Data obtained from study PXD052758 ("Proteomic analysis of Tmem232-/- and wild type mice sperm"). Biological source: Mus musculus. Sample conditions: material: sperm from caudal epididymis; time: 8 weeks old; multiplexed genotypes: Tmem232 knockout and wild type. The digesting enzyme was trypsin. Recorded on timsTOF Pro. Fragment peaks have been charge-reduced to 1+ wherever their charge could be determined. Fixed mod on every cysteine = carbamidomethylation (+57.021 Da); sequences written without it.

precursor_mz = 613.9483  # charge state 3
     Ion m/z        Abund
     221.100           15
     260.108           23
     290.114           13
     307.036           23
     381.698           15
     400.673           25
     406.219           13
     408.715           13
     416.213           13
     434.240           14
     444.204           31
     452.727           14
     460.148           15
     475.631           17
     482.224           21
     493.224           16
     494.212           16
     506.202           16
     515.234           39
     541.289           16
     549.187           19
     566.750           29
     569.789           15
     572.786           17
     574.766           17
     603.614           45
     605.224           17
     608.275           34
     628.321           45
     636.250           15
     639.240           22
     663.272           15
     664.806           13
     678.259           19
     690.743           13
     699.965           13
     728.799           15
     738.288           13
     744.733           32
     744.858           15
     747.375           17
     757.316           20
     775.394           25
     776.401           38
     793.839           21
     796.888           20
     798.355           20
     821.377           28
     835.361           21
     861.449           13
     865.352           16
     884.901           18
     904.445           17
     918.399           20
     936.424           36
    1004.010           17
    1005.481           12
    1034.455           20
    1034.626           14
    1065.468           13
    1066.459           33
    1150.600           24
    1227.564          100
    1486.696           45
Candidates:
1) AEGEHDPVTEFIAHCK, 99%
Molecular formula: C79H118N22O27S
Error: -1.5 ppm
Explained intensity: 27%
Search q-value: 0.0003
Protein match: Negative elongation factor D (Nelfcd, Q922L6)
Residues: 569-584
Measured neutral mass: 1838.823 Da
Interpreted peaks: y2-NH3 at 290.114, y3 at 444.204, y7++ at 452.727, b5-H2O at 506.202, y4 at 515.234, parent-NH3+++ at 608.275, y5 at 628.321, b6 at 639.240, y6 at 775.394, b8 at 835.361, y15++ at 884.901, y7 at 904.445, b9-H2O at 918.399, b9 at 936.424, y8 at 1005.481, b10 at 1065.468